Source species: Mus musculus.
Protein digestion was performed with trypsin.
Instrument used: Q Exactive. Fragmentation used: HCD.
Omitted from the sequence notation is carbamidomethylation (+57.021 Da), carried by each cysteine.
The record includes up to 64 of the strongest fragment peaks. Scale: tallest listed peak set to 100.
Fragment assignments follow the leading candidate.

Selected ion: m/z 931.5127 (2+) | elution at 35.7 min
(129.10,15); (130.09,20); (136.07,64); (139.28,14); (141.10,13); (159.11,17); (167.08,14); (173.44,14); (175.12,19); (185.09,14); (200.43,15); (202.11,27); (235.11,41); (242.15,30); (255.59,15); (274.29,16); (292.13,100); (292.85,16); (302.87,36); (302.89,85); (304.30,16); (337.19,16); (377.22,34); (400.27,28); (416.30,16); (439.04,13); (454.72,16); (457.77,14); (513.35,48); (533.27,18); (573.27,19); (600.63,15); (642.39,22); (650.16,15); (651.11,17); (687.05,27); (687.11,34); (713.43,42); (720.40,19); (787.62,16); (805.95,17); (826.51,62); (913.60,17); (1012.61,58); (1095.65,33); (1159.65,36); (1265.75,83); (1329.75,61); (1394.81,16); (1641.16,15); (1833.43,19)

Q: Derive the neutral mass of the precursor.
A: 1861.011 Da; that is (m/z − 1.00728) times 2.

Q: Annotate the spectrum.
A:
y3	400.27
y4	513.35
y5	642.39
y6	713.43
y7	826.51
y9	1012.61
y10	1159.65
y12	1329.75
b2	235.11
b3	292.13
b5	533.27
y1-H2O	129.10
y1-NH3	130.09
y10-CH4SO	1095.65
y12-CH4SO	1265.75
y13-H2O++	720.40
y15-NH3++	805.95
b6-NH3	573.27
int(LQ)	242.15
imm Y	136.07

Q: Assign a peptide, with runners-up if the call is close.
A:
1. YAGLQGLM[Oxidation]SVLAEIRPK, probability 99%

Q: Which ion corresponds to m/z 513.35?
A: The ion y4 gives the peak at m/z 513.35; it corresponds to the last 4 residues (IRPK), charge 1+.